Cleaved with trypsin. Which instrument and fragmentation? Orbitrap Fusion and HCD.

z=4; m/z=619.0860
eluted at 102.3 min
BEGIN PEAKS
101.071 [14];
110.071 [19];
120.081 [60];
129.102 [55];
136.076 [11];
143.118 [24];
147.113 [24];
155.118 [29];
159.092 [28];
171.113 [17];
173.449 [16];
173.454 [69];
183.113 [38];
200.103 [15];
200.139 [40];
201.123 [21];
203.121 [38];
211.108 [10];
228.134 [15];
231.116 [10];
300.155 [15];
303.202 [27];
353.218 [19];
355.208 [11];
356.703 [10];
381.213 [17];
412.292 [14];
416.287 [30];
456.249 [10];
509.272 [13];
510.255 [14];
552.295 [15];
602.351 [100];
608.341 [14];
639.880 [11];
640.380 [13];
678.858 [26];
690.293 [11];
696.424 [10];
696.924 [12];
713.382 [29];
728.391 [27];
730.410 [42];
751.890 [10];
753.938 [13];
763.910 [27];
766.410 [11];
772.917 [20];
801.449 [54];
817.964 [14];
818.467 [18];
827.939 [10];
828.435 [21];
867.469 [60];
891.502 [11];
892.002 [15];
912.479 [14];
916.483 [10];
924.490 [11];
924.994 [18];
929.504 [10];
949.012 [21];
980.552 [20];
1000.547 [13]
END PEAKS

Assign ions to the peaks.
  147.11 y1 +K
  303.20 y3 +GV
  416.29 y4 +I
  602.35 y6 +GE
  730.41 y7 +Q
  801.45 y8 +A
  929.50 y9 +Q
  1000.55 y10 +A
  751.89 y14(2+)
  924.49 y17(2+) +FVV
  228.13 b2 +QV
  772.92 b14(2+)
  129.10 y1-18
  713.38 y7-17
  356.70 y7-18(2+)
  912.48 y9-17
  456.25 y9-18(2+)
  211.11 b2-17
  381.21 b4-17
  509.27 b5-18
  510.26 b5-17
  608.34 b6-18
  678.86 b12-18(2+)
  728.39 b13-18(2+)
  763.91 b14-18(2+)
  827.94 b15-18(2+)
  828.44 b15-17(2+)
  101.07 a1
  200.14 a2
  143.12 internal GL-28
  171.11 internal GL
  200.10 internal AQ
  300.16 internal GLE
  110.07 immonium H
  120.08 immonium F
  924.99 y17(2+)+i

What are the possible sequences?
QVGLEVFVVHHEVAQAQGEIGVK
ID confidence: almost certain, 99%

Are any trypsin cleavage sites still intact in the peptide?
No missed cleavages.

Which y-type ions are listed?
y1, y3, y4, y6, y7, y8, y9, y10, y14 and y17.

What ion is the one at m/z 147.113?
The m/z 147.113 peak is y1, meaning the last residue (K), charge 1+.